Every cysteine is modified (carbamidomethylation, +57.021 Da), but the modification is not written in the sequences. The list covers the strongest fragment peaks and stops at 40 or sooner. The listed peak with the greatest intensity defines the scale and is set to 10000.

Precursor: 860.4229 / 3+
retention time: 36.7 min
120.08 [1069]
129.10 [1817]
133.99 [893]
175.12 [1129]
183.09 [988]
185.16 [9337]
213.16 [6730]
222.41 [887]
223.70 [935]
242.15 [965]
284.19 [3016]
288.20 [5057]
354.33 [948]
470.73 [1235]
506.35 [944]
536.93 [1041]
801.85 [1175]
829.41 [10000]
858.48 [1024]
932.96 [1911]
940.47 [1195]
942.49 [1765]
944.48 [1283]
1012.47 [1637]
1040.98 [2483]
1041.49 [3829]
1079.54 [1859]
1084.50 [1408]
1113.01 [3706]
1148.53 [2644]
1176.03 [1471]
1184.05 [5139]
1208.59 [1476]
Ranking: {"VIAAGSGCADDLQLEHLPNNTDIR": "confident, 99%"}
Modifications: only the fixed ones | Elemental formula: C107H175N33O39S | Calculated mass: 2578.2446 Da | Error: +0.9 ppm | Explained intensity: 77% | Bonds covered: 12 of 23 | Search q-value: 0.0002 | Order taken from the database: V1-I2, C8-L14, P18-D22
Identified fragments: y1 (175.12), y2 (288.20), y7 (829.41), y8 (942.49), y9 (1079.54), y10 (1208.59), y17++ (1012.47), y18++ (1040.98), y19++ (1084.50), y20++ (1113.01), y21++ (1148.53), y22++ (1184.05), b2 (213.16), b3 (284.19), a2 (185.16), int. LQ (242.15), y18++ isotope (1041.49)

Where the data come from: Protease used: trypsin. Setup: Orbitrap Exploris 480, HCD.